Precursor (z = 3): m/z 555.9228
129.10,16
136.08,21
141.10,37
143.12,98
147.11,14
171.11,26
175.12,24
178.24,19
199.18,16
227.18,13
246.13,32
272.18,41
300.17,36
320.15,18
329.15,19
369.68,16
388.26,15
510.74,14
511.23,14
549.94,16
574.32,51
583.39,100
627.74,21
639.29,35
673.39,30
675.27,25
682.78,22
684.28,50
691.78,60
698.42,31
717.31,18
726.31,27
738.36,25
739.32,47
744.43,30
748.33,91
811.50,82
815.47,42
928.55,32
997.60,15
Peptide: none found

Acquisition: The sample was obtained from Moorella thermoacetica ATCC 39073. The sample: strain: ATCC 39073. The digestion used trypsin. Instrument: Orbitrap Fusion Lumos (fragmentation by HCD).